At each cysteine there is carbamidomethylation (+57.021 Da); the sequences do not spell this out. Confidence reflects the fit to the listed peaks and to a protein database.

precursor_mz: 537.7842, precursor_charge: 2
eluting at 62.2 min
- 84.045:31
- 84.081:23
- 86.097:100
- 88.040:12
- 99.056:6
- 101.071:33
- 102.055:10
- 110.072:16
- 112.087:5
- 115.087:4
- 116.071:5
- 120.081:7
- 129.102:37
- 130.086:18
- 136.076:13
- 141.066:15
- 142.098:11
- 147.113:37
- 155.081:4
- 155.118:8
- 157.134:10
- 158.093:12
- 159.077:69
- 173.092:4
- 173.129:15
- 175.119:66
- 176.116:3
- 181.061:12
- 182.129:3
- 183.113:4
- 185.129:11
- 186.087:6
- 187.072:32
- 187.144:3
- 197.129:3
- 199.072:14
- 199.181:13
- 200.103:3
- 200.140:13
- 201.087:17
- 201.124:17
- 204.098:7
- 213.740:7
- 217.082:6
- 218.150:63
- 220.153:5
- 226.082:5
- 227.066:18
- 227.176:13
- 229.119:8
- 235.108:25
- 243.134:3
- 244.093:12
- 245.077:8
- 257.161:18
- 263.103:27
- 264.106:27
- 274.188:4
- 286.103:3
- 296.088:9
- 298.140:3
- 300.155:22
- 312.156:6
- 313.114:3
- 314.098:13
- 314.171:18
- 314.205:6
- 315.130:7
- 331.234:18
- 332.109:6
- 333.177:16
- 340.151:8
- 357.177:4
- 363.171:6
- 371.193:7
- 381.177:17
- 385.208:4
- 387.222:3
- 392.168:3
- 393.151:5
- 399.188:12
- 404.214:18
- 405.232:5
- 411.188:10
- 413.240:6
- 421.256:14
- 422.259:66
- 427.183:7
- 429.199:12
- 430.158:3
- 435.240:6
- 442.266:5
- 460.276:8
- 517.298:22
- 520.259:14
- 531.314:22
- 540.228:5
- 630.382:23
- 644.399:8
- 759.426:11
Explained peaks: 147.113 -> y1 +K, 218.150 -> y2 +A, 333.177 -> y3 +D, 404.214 -> y4 +A, 517.298 -> y5 +L, 630.382 -> y6 +I, 245.077 -> b2 +ED, 332.109 -> b3 +S, 129.102 -> y1-H2O, 130.086 -> y1-NH3, 200.140 -> y2-H2O, 201.124 -> y2-NH3, 227.066 -> b2-H2O, 314.098 -> b3-H2O, 427.183 -> b4-H2O, 102.055 -> a1, 217.082 -> a2, 300.155 -> int. LAD, 314.205 -> int. SII, 371.193 -> int. LADA, 413.240 -> int. ILAD, 84.045 -> immonium E-H2O, 84.081 -> immonium K-NH3, 86.097 -> immonium L/I, 88.040 -> immonium D
Rank 1: EDSIILADAK (very likely)
Mods: none
Elemental formula: C46H79N11O18
Calculated mass: 1073.5605 Da
Share of listed intensity explained: 37%
Backbone bonds with an ion: 8 of 9
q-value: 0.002
Order not fixed by the main ion series: E1-D2

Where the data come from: Sample origin: Staphylococcus aureus. Conditions of this sample: strain: SA191REV (sequence type 239); material: cells; medium: LB. Digestion enzyme: trypsin. MS/MS acquired on Q Exactive HF.